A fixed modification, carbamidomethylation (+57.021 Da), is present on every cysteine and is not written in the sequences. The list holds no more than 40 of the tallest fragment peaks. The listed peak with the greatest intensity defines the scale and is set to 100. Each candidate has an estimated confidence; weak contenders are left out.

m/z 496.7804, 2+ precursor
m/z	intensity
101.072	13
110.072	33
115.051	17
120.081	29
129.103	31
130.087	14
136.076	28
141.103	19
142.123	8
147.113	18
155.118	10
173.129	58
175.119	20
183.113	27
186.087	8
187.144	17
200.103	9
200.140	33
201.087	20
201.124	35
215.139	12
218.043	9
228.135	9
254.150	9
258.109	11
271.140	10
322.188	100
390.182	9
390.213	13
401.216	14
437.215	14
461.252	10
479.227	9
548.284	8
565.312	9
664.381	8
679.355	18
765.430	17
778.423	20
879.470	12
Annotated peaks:
ion	m/z
y1 +R	175.119
y2 +F	322.188
y3 +D	437.215
y4 +K	565.312
y5 +V	664.381
y6 +T	765.430
b2 +NL	228.135
y4-NH3	548.284
b7-NH3++	401.216
a2	200.140
immonium F	120.081
Assignment: NLTVKDFR
Estimated confidence: 99%
Competing matches: none found
Modified residues: none; Formula: C44H73N13O13; Matched intensity: 34%; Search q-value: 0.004; Protein: Nuclear transcription factor Y subunit gamma (NFYC, Q13952); Protein positions: 32-39; Measured neutral mass: 991.546 Da; Order not fixed by the main ion series: N1-L2

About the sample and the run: The sample was taken from Homo sapiens. Conditions of this sample: strain: U2OS; material: cells; treatment: MG132 (proteasome inhibitor); dose: 10 µM; time: 4 h; medium: DMEM with 10% fetal bovine serum; extract: diGly (K-ε-GG) antibody enrichment; fraction: pool P1. Peptides were produced with trypsin as the protease. MS/MS on Q Exactive, fragmentation by HCD.